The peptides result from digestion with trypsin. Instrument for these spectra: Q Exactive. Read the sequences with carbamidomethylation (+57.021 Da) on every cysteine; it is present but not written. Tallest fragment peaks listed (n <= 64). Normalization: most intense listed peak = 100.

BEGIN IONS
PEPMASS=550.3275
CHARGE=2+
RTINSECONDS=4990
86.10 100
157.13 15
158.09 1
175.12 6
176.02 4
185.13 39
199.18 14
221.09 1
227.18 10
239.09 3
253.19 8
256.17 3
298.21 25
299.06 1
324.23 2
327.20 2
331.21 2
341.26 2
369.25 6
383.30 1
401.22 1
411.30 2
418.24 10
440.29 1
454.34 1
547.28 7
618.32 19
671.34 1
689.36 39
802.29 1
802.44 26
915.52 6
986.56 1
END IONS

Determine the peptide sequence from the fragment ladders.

Precursor (2+) at m/z 550.3275: neutral mass 1098.640 Da.

Reading from the C-terminal end, the y series starts at water plus a proton (19.018):
y1 175.12: +156.10 = R
y(n) 331.21: +156.09 = a gap that fits R, or G + V (order open)
y(n) 418.24: +87.03 = S
y(n) 547.28: +129.04 = E
y(n) 618.32: +71.04 = A
y(n) 689.36: +71.04 = A
y(n) 802.44: +113.08 = L/I
y(n) 915.52: +113.08 = L/I
y(n) 986.56: +71.04 = A
What remains between the final y ion and the whole peptide (MH+)? 113.09 = L/I

b series, read from the N-terminus, beginning at a proton (1.007):
b2 185.13: +184.12 = a gap that fits A + L/I (order open)
b3 298.21: +113.08 = L/I
b4 411.30: +113.09 = L/I

That gives LALLAAES<156.09>R; these steps do not settle the rest. I and L are not distinguished.

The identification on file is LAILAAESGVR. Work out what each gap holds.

156.09 Da is GV, whose residues add up to 156.090.
Total: 1098.640 Da calculated, 1098.640 Da from the precursor.

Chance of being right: 99%
Annotated peaks:
  86.10 L/I immonium
  157.13 a2
  158.09 y1-17
  175.12 y1
  185.13 b2
  199.18 int(IL-28)
  227.18 int(IL)
  256.17 int(LAA)
  298.21 b3
  331.21 y3
  369.25 int(AILA)
  383.30 a4
  401.22 y4-17
  411.30 b4
  418.24 y4
  547.28 y5
  618.32 y6
  671.34 y7-18
  689.36 y7
  802.44 y8
  915.52 y9
  986.56 y10